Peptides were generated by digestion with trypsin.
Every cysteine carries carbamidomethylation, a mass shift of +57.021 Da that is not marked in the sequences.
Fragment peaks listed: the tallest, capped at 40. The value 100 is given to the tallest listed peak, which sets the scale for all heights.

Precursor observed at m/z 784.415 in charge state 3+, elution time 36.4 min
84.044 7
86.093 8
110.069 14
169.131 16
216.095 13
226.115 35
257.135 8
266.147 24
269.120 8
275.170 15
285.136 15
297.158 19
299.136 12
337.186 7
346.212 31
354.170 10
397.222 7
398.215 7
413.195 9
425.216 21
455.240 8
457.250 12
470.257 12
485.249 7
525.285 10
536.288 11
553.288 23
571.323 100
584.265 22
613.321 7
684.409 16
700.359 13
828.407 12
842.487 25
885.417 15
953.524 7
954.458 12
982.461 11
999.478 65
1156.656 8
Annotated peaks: y3 275.170, y4 346.212, y6 571.323, y7 684.409, y9 842.487, y12 1156.656, b2 216.095, b5 553.288, b6 700.359, b7 828.407, b8 885.417, b9 999.478, y5-NH3 457.250, y10-NH3 953.524, b3-H2O 299.136, b4-H2O 398.215, b9-NH3 982.461, a5 525.285, internal HF 285.136, internal PQA 297.158, internal HFQ 413.195, internal PQAGA 425.216, internal TVHF 485.249, Q-NH3 immonium 84.044, H immonium 110.069
Peptide matches:
* SQTVHFQGNPVSVQGTIPQAGAK | secure
PTMs: none | Chemical formula: C102H163N31O33 | Calculated mass: 2350.2030 Da | Cleavages seen: 12 of 22 | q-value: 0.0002 | Neutral mass: 2350.223 Da | Order not shown by the fragments: S1-Q2, T3-H5, P10-V11, S12-Q14, G15-T16, P18-Q19, G21-K23